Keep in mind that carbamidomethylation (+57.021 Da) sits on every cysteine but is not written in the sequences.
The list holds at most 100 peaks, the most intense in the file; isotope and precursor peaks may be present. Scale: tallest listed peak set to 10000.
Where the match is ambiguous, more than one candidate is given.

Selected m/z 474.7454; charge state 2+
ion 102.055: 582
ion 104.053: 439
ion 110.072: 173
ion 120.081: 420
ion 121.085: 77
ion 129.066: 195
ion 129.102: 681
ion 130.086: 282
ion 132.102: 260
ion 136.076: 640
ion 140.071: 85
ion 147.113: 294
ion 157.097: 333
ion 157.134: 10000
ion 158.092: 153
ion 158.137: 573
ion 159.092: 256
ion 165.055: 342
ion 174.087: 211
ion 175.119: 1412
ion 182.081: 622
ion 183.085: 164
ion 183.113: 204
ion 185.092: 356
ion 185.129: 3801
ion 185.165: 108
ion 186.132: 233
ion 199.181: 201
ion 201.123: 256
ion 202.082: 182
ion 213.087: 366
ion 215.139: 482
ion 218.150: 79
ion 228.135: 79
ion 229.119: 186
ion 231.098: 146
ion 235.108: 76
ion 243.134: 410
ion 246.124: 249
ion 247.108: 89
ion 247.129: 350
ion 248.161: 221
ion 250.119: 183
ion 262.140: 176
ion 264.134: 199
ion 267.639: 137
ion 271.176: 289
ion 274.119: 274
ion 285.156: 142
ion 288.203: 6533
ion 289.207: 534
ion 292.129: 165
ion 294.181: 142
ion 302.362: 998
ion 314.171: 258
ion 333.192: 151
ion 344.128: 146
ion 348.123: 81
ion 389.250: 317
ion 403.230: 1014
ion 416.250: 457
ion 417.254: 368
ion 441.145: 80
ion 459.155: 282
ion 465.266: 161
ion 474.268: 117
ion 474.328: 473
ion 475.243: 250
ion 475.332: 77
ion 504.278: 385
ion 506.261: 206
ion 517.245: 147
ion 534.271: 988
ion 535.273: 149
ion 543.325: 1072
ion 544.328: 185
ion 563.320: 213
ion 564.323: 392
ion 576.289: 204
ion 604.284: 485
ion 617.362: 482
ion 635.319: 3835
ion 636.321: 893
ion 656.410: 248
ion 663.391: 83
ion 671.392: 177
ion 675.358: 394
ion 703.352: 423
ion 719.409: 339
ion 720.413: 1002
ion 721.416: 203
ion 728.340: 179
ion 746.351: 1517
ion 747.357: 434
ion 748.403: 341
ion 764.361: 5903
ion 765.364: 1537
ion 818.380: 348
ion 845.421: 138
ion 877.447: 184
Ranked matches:
#1 ALETMDLR, 99%
Modifications: none; Molecular formula: C39H69N11O14S; Calculated mass: 947.4746 Da; Bonds covered: 7 of 7; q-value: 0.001; Protein's organism: Legionella pneumophila; Precursor neutral mass: 947.476 Da; Stretches of unproven order: none
Annotated peaks: imm E = 102.055, imm M = 104.053, a2 = 157.134, y1-NH3 = 158.092, a2 isotope = 158.137, y1 = 175.119, b2 = 185.129, b2 isotope = 186.132, internal DL-CO = 201.123, internal ET-H2O = 213.087, internal LE-CO = 215.139, internal DL = 229.119, internal ET = 231.098, internal LE = 243.134, y4++ = 267.639, y2-NH3 = 271.176, y2 = 288.203, y2 isotope = 289.207, b3 = 314.171, internal TMD = 348.123, y3 = 403.230, y4-NH3 = 517.245, y4 = 534.271, y4 isotope = 535.273, y5 = 635.319, y5 isotope = 636.321, y6-H2O = 746.351, y6-H2O isotope = 747.357, y6 = 764.361, y6 isotope = 765.364, y7 = 877.447

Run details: This sample is of Legionella pneumophila origin. Proteolysis: trypsin. The instrument was Q Exactive, and the fragmentation method was HCD.